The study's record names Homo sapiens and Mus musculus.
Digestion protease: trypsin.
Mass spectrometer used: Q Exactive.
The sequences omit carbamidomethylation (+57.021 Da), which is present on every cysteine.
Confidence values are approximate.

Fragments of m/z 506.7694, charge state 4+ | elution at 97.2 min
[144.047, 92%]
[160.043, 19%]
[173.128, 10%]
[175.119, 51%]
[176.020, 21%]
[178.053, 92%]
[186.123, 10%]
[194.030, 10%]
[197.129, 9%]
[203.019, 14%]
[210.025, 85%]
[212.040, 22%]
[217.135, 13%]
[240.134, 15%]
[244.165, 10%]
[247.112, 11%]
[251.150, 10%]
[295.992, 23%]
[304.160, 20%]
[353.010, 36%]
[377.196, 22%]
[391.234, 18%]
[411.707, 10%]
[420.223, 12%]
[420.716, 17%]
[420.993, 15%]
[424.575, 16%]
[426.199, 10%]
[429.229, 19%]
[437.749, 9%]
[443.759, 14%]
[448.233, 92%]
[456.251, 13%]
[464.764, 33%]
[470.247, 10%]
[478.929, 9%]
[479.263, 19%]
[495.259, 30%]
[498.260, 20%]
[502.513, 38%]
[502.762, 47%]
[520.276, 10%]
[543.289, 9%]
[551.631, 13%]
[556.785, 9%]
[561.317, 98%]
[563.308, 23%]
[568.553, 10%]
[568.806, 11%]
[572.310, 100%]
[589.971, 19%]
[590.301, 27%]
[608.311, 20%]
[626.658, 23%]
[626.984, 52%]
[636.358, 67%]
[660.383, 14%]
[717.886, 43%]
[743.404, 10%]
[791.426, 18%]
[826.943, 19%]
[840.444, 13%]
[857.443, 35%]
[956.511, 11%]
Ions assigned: 175.119 -> y1; 240.134 -> b2-17; 304.160 -> y2; 424.575 -> y10^3; 426.199 -> b4-17; 443.759 -> y7^2; 478.929 -> y11^3; 502.513 -> prec-17^4; 502.762 -> prec-17^4 M+1; 551.631 -> y13^3; 563.308 -> y9-18^2; 572.310 -> y9^2; 589.971 -> y14^3; 590.301 -> y14^3 M+1; 636.358 -> y10^2; 717.886 -> y11^2; 791.426 -> y12^2; 826.943 -> y13^2
Interpretation: KQDAFYKEQLARLEER
Posterior probability: 0.99
Not ruled out: -
Explained intensity: 32%; Neutral mass: 2023.048 Da; Residues whose order the peaks leave open: K1-Q2, E8-Q9, L10-E14